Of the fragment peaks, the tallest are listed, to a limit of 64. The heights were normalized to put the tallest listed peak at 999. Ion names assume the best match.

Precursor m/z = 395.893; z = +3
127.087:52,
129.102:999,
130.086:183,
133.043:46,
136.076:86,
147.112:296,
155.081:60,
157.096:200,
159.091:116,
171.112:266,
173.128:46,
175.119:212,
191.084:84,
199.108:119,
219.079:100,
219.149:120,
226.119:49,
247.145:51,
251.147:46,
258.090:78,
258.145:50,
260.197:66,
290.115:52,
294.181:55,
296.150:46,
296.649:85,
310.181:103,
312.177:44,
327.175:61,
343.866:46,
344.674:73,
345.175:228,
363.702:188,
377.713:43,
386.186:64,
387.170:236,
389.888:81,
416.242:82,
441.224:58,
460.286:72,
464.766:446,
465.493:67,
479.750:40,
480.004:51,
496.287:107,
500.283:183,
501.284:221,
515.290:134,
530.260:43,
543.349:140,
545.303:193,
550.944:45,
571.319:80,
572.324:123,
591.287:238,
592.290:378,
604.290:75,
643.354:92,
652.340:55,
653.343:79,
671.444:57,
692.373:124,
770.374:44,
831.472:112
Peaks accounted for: 147.112 [y1]; 260.197 [y2]; 543.349 [y5]; 671.444 [y6]; 831.472 [y7]; 416.242 [y7 2+]; 464.766 [y8 2+]; 310.181 [y8 3+]; 515.290 [y9 2+]; 343.866 [y9 3+]; 157.096 [b2]; 258.145 [b3]; 130.086 [y1-NH3]; 129.102 [a2]; 389.888 [precursor-H2O 3+]; 386.186 [int PC(cam)K]; 133.043 [immonium C(cam)]
Putative peptide: GVTPC(cam)KPSVIK (confidence 99%)
Modified residues: carbamidomethylation on C5
Elemental formula: C52H92N14O15S
Explained intensity: 38%
Bonds covered: 7 of 10
Neutral mass: 1184.657 Da

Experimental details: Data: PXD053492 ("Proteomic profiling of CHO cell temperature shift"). Organism of origin: Cricetulus griseus. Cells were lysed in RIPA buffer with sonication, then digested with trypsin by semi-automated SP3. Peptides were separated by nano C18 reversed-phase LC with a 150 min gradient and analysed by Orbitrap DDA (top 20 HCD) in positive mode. Recorded for this sample: strain: CHO-K1 (monoclonal antibody producing); material: cells; medium: SFM-II; treatment: 37 °C (no shift). Digestion: trypsin. Peptides were fragmented with HCD and the spectra were recorded on Orbitrap Eclipse.